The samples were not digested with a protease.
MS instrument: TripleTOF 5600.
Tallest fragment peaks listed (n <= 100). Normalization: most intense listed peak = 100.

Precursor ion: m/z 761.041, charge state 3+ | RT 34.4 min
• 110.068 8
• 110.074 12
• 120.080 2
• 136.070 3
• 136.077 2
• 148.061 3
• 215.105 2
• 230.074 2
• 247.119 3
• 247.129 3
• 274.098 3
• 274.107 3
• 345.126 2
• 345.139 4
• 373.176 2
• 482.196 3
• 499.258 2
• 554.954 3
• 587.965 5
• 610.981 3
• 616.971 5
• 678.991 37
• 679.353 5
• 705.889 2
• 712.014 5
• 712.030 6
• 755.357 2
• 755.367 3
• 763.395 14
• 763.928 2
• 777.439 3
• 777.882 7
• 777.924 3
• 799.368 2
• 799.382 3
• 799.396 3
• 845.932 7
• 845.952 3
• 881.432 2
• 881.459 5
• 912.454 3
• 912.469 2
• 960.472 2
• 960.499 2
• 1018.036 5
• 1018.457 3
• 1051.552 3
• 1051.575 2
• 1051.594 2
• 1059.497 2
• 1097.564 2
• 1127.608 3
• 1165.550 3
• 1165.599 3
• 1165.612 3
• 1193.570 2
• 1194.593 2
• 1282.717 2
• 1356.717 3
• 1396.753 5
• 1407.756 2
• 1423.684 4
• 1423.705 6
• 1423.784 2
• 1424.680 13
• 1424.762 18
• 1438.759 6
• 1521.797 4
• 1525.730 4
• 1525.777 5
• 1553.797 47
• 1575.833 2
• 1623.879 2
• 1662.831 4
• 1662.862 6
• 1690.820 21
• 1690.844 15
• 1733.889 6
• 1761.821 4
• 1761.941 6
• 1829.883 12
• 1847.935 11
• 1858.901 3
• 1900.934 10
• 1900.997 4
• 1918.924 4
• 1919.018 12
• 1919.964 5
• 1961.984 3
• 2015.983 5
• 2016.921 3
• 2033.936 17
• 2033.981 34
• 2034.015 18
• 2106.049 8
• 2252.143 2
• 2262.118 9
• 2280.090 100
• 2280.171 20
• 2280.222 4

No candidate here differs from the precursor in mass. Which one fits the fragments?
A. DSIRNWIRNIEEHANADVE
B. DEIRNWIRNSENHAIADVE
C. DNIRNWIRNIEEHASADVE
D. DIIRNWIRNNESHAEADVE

C, namely DNIRNWIRNIEEHASADVE.

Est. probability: 99%
Peaks accounted for:
| m/z | ion |
|---|---|
| 110.074 | H immonium |
| 148.061 | y1 |
| 230.074 | b2 |
| 247.129 | y2 |
| 274.107 | int. SAD |
| 345.139 | int. ASAD |
| 373.176 | int. SADV |
| 499.258 | b4 |
| 755.357 | precursor-NH3³⁺ |
| 799.382 | b6 |
| 845.932 | b13²⁺ |
| 881.432 | b14²⁺ |
| 912.469 | b7 |
| 960.472 | b16²⁺ |
| 1018.036 | y17-NH3²⁺ |
| 1051.552 | b8-NH3 |
| 1165.599 | b9-NH3 |
| 1396.753 | a11 |
| 1407.756 | b11-NH3 |
| 1424.762 | b11 |
| 1525.777 | a12 |
| 1553.797 | b12 |
| 1662.862 | a13 |
| 1690.844 | b13 |
| 1733.889 | a14 |
| 1761.821 | b14 |
| 1919.964 | b16 |
| 2016.921 | b17-H2O |
| 2034.015 | y17-H2O |